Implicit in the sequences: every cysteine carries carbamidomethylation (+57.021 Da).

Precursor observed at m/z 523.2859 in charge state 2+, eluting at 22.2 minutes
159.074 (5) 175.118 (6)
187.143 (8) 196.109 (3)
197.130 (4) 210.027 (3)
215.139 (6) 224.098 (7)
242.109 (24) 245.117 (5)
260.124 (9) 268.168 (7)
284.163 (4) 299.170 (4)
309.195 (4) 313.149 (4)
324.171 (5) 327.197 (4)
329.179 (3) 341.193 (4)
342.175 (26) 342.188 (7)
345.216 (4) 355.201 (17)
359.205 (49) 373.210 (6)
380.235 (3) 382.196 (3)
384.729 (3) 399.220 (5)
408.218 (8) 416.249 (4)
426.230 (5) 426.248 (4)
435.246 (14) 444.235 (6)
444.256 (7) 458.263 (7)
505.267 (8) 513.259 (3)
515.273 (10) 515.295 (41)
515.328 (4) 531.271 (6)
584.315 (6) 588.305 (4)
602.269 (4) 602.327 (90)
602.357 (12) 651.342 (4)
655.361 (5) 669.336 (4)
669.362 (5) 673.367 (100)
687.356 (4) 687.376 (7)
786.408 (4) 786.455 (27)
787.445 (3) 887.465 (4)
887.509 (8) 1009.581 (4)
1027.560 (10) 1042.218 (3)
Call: ASTLASGVPSR
Confidence: 85%
Next best: ASTLASGVSPR, 5%
The evidence is split between these peptides.
Error: +0.8 ppm | Explained intensity: 74% | Bond coverage: 8 of 10 | Neutral mass: 1044.557 Da | Order taken from the database: A1-S2, P9-S10
Ions assigned, assuming the first: b2 at 159.074; y1 at 175.118; internal-TL-CO at 187.143; internal-VP at 197.130; internal-TL at 215.139; b3-H2O at 242.109; b3 at 260.124; internal-VPS at 284.163; y3-H2O at 341.193; y3-NH3 at 342.175; a4 at 345.216; b4-H2O at 355.201; y3 at 359.205; b4 at 373.210; y8-H2O²⁺ at 384.729; b5-H2O at 426.230; y9-H2O²⁺ at 435.246; y9²⁺ at 444.256; b6-H2O at 513.259; y5 at 515.295; b6 at 531.271; y6-H2O at 584.315; b7 at 588.305; y6 at 602.327; y7-H2O at 655.361; b8-H2O at 669.362; y7 at 673.367; b8 at 687.376; y8 at 786.455; y9 at 887.509

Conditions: Enzyme used for proteolysis: trypsin.